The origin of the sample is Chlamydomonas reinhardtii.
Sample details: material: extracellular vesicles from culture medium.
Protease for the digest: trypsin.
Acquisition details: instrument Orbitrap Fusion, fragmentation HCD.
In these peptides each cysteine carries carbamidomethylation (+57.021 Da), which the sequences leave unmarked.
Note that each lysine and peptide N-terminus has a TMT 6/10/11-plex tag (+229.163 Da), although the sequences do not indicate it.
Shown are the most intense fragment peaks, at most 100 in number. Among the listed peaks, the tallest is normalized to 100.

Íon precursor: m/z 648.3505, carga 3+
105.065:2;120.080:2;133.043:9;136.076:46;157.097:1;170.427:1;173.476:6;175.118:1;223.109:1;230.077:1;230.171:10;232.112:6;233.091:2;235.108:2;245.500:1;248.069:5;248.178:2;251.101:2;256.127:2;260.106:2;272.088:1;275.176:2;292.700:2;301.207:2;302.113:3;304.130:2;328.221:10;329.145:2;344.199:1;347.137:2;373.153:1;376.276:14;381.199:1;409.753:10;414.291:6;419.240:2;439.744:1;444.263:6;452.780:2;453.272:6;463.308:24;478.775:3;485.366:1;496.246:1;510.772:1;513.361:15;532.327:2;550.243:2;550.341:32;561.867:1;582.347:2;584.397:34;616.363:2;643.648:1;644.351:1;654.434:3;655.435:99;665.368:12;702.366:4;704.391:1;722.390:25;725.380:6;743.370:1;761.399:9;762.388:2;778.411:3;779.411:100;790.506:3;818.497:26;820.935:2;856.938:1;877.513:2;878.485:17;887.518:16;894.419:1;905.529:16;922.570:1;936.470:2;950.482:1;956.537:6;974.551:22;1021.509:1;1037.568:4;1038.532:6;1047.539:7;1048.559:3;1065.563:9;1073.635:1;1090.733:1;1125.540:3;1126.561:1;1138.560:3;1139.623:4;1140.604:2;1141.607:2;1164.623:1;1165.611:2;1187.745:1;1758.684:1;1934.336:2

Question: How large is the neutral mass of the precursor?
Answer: A neutral mass of 1942.030 Da follows from (m/z − 1.00728) × 3.

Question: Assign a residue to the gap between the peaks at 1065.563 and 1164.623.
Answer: Between the peaks lies a gap of 99.060, matching valine (V), for which the residue mass is 99.068.

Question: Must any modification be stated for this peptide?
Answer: None.

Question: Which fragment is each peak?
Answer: 376.276 -> y1, 463.308 -> y2, 550.341 -> y3, 665.368 -> y4, 722.390 -> y5, 779.411 -> y6, 878.485 -> y7, 439.744 -> y7^2, 1125.540 -> y9, 301.207 -> b1, 414.291 -> b2, 513.361 -> b3, 584.397 -> b4, 655.435 -> b5, 818.497 -> b6, 905.529 -> b7, 1065.563 -> b8, 1164.623 -> b9, 532.327 -> y3-H2O, 761.399 -> y6-H2O, 762.388 -> y6-NH3, 887.518 -> b7-H2O, 485.366 -> a3, 790.506 -> a6, 1037.568 -> a8, 157.097 -> int VG, 223.109 -> int YS-CO, 230.077 -> int GGD, 232.112 -> int CV-CO, 233.091 -> int YS-H2O, 235.108 -> int AY, 248.069 -> int SC, 251.101 -> int YS, 260.106 -> int CV, 329.145 -> int VGGD, 347.137 -> int SCV, 133.043 -> imm C(cam), 136.076 -> imm Y, 230.171 -> intact tag

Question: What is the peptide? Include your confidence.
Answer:
* ALVAAYSCVGGDSSK | very strong

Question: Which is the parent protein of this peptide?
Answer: Uncharacterized protein (CHLRE_16g691450v5, A0A2K3CSK3), residues 525 to 539.